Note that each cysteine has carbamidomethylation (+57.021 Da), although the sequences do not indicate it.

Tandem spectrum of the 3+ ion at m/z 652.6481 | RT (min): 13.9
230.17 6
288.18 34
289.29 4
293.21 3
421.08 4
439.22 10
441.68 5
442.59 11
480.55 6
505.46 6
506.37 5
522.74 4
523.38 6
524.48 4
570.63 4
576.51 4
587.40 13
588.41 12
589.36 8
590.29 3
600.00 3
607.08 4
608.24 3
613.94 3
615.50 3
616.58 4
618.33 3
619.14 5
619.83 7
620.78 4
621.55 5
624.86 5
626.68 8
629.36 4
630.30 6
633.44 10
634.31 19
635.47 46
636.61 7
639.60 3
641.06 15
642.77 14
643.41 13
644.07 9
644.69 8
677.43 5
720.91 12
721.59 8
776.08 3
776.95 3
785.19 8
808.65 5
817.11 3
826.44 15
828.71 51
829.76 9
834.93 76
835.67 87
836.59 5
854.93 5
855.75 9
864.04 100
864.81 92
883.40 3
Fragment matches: y2 (288.18), y11²⁺ (677.43), y12²⁺ (720.91), y13²⁺ (785.19), y14²⁺ (828.71), y15²⁺ (864.04), b2 (230.17), b12²⁺ (642.77), b15²⁺ (834.93), b12-H2O²⁺ (633.44)
Candidate peptides:
1. TQASQSTQAHENNRDIR (prob. 99%)
Molecular formula: C76H126N30O31
Calculated mass: 1954.9205 Da
Protein: Coronin-7 (Coro7, Q9D2V7)
Taxon: Mus musculus
Neutral mass: 1954.922 Da
Stretches of unproven order: T1-Q2, T7-N12, N13-D15, I16-R17

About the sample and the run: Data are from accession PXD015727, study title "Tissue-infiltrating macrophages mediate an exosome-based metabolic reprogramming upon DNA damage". This one is from Mus musculus. The sample: run type: fraction series; material: bone marrow-derived macrophage conditioned medium; medium: serum-free medium; time: 24 hours culture; extract: SDS-PAGE gel slices, in-gel trypsin digest. Enzyme: trypsin. MS used: LTQ Orbitrap. Fragment tolerance: 0.5 m/z.